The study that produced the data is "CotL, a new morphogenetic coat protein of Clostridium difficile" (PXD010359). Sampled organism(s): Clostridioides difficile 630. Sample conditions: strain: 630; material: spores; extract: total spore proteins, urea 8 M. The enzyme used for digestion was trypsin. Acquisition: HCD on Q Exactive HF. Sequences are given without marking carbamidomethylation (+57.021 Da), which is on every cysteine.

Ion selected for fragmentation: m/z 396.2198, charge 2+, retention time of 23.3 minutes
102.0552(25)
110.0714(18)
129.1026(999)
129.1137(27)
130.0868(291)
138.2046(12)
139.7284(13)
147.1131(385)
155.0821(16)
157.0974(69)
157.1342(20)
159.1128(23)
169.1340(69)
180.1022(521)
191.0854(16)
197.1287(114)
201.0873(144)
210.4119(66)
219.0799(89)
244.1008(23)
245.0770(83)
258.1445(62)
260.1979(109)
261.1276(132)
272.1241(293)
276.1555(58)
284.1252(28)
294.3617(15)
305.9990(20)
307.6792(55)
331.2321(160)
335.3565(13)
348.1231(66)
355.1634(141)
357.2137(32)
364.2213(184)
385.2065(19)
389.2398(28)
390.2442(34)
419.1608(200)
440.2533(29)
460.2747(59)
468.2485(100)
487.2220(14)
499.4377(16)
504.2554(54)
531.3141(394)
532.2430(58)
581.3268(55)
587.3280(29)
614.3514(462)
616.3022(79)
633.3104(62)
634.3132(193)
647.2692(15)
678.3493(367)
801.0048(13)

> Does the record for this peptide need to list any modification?
Yes, record oxidation on M2.

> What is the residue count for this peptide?
It contains 7 residues.

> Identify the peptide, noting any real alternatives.
#1 IM(+15.99)AEAIK	99%

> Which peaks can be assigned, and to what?
immonium E	102.0552
y1-H2O	129.1026
y1-NH3	130.0868
y1	147.1131
b2-CH4SO	197.1287
y2	260.1979
b2	261.1276
int(AEA)	272.1241
y3	331.2321
int(M(+15.99)AE)	348.1231
precursor-CH4SO^2	364.2213
int(AEAI)	385.2065
int(M(+15.99)AEA)	419.1608
y4	460.2747
b5-CH4SO	468.2485
y5	531.3141
b5	532.2430
b6-CH4SO	581.3268
y6-CH4SO	614.3514
y6	678.3493

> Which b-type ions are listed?
b2 and b5.

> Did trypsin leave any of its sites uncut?
No missed cleavages.

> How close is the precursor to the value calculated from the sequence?
Theory gives m/z 396.2202; the error is then -1.0 ppm.